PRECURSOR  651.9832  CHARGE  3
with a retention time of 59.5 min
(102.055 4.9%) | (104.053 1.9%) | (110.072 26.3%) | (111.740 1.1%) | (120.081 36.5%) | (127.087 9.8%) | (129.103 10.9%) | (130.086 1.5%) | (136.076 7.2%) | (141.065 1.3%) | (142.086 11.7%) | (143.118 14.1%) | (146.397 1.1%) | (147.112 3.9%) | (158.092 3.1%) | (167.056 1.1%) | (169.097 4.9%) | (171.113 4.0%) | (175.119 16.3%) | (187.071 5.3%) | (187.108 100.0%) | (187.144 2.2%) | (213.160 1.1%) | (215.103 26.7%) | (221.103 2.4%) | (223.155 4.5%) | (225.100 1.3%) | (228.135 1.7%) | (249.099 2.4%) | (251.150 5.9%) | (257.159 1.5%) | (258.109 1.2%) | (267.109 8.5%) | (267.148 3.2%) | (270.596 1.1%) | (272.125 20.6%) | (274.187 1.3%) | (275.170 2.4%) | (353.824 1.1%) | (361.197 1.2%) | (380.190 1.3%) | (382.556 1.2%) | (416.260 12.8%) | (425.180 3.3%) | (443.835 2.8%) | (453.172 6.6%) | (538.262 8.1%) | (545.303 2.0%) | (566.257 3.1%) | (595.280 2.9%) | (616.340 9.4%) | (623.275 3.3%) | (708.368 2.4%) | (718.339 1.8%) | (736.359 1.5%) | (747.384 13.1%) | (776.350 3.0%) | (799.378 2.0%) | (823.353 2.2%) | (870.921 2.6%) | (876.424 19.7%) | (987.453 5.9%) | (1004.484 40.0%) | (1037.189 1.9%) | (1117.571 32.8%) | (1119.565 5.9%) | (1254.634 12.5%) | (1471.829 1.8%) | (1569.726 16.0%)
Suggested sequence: DVGIGEEHLQEMAEAAVR (99%)
Monoisotopic mass: 1952.9262 Da
Explained intensity: 73%
Bond coverage: 13 of 17
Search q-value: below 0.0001
Stretches of unproven order: D1-V2, G5-E7
Ions assigned: E immonium 102.055, M immonium 104.053, H immonium 110.072, GI-28 internal 143.118, y1-17 158.092, GI internal 171.113, y1 175.119, GE internal 187.071, a2 187.108, b2 215.103, HL-28 internal 223.155, GIG internal 228.135, EH-18 internal 249.099, HL internal 251.150, y2-17 257.159, QE internal 258.109, EH internal 267.109, b3 272.125, y2 274.187, EHL internal 380.190, y4 416.260, GEEH internal 453.172, y5 545.303, b11-18^2+ 595.280, y6 616.340, y7 747.384, y8 876.424, y9-17 987.453, y9 1004.484, y10 1117.571, y11 1254.634, y14 1569.726

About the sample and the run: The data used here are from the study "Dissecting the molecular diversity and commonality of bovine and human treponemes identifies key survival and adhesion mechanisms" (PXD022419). Recorded for this sample: material: cell pellet. Peptides were generated by digestion with trypsin. The instrument was Q Exactive.